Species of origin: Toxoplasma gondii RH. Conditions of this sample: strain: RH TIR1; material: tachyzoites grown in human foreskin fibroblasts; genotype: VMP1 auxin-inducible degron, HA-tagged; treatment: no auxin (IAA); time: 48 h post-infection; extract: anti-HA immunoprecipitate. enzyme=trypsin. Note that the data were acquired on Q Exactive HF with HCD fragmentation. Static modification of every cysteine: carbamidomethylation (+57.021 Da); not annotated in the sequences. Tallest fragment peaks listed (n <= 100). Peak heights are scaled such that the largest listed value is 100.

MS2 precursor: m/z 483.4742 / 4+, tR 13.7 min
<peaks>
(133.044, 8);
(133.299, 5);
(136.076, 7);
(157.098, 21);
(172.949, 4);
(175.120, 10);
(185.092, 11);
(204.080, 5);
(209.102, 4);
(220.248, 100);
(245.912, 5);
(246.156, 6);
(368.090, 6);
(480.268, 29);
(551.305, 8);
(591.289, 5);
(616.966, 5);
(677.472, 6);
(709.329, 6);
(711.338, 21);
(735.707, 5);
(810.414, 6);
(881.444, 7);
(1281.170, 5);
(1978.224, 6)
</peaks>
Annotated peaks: 133.04: imm. C(cam), 157.10: a2+, 175.12: y1+, 185.09: b2+, 209.10: int. AH, 246.16: y2+, 480.27: y4+, 551.31: y5+, 709.33: y13++, 711.34: y6+, 810.41: y7+, 881.44: y8+
Possible identities:
#1 SPSQNPAHACAVCAPHAR - 99%
Modified residues: only the fixed ones
Elemental formula: C78H123N29O25S2
Intensity explained: 45%
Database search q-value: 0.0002
Protein: Uncharacterized protein (BN1205_005395, A0A125YLD5)
Species: Toxoplasma gondii
Observed mass: 1929.868 Da
Order not fixed by the main ion series: S1-P2, S3-N5, P6-C10, P15-H16